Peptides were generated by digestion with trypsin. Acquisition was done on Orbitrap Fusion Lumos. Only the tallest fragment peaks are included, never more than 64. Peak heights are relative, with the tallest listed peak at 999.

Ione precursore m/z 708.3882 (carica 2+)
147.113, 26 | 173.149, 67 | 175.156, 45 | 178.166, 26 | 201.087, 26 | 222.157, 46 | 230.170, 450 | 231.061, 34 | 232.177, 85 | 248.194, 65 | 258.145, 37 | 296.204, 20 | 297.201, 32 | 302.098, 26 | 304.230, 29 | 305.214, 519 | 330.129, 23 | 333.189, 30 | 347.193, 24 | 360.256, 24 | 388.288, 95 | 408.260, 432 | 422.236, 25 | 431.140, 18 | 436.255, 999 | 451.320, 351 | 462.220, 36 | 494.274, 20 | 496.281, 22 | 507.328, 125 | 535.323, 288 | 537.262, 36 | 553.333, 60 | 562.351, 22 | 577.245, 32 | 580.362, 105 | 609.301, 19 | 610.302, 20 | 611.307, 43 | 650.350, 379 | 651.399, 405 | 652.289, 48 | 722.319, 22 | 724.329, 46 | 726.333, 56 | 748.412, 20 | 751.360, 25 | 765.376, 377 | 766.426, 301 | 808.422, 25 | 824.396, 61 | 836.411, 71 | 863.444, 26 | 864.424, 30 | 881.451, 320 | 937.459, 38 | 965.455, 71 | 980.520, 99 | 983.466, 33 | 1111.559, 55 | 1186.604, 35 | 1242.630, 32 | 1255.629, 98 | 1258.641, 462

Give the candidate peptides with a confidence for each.
* (tmtpro)-MVN(deam)DAEK(tmtpro) | 0.99

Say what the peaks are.
201.087 [internal AE]; 231.061 [internal N(deam)D]; 302.098 [internal N(deam)DA]; 305.214 [whole tag]; 330.129 [internal VN(deam)D]; 408.260 [a1]; 431.140 [internal N(deam)DAE]; 436.255 [b1]; 451.320 [y1]; 507.328 [a2]; 535.323 [b2]; 562.351 [y2-H2O]; 580.362 [y2]; 650.350 [b3]; 651.399 [y3]; 748.412 [y4-H2O]; 765.376 [b4]; 766.426 [y4]; 808.422 [a5]; 836.411 [b5]; 863.444 [y5-H2O]; 864.424 [y5-NH3]; 881.451 [y5]; 937.459 [a6]; 965.455 [b6]; 980.520 [y6]